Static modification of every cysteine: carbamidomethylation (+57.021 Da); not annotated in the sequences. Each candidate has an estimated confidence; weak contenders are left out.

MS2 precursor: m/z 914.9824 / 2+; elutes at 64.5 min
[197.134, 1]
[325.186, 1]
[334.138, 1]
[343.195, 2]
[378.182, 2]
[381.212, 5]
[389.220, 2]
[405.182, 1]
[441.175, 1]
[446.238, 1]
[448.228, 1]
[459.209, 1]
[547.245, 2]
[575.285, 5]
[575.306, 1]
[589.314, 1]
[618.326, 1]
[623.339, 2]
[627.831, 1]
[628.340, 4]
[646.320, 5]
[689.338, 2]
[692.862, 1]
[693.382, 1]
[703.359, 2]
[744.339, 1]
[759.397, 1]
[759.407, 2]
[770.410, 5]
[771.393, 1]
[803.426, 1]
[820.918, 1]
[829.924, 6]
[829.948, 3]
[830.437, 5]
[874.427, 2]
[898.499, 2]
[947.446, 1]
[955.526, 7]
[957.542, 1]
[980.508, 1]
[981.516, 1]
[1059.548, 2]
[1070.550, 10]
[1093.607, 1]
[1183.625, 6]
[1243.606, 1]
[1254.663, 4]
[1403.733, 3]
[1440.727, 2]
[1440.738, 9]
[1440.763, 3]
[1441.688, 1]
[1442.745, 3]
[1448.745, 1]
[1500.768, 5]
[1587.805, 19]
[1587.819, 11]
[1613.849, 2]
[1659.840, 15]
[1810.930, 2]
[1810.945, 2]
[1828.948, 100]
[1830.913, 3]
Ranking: {"AVAFGEALDGKFEIYAK": "99%"}
Monoisotopic mass: 1827.9407 Da
Mass error: +5.2 ppm
Bond coverage: 12 of 16
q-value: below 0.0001
Precursor neutral mass: 1827.950 Da
Residues whose order the peaks leave open: A1-V2, E13-I14, Y15-K17
Fragment ions: 334.138 = int. FGE, 381.212 = y3, 389.220 = b4, 446.238 = b5, 575.285 = b6, 618.326 = a7, 623.339 = y5, 627.831 = y11++, 646.320 = b7, 759.407 = b8, 770.410 = y6, 820.918 = y15-H2O++, 829.924 = y15++, 874.427 = b9, 898.499 = y7, 955.526 = y8, 1059.548 = b11, 1070.550 = y9, 1183.625 = y10, 1254.663 = y11, 1440.738 = y13, 1448.745 = b14, 1587.805 = y14, 1828.948 = parent

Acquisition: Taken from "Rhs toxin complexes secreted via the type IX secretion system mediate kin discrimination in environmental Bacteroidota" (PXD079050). The sample was prepared from Chryseobacterium nematophagum. Sample conditions: material: culture supernatant (secreted proteins); time: overnight culture; extract: TCA precipitation. The protease here was trypsin. Recorded on timsTOF HT.